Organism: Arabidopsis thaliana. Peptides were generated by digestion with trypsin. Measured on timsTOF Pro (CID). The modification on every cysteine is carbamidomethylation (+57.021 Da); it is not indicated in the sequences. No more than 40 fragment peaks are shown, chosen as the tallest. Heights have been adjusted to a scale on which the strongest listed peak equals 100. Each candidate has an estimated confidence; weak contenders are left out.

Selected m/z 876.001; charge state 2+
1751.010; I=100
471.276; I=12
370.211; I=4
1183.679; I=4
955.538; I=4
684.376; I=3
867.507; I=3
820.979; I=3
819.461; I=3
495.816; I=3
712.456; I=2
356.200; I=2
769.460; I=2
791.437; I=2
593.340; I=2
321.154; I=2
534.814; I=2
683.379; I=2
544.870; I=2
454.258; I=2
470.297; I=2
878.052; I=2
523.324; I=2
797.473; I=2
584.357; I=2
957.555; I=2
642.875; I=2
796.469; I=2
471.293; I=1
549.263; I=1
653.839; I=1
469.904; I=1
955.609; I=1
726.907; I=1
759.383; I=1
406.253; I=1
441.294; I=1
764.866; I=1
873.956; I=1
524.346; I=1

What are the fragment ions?
471.276 y4 | 584.357 y5 | 712.456 y6 | 955.538 y8 | 534.814 y9(2+) | 726.907 y13(2+) | 819.461 y15(2+) | 370.211 b4 | 683.379 b7 | 796.469 b8 | 1751.010 p

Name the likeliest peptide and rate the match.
{"IGQAVVDIQDKIPQAR": 0.99}

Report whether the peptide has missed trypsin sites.
Yes; the enzyme missed 1, after K11.

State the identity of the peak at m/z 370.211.
Ion: b4. m/z: 370.211. Corresponds to the first 4 residues (IGQA), charge 1+.

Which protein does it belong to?
Protein FORGETTER 1 (FGT1, F4IF36), residues 409 to 424; number of other genes with the same peptide: 3.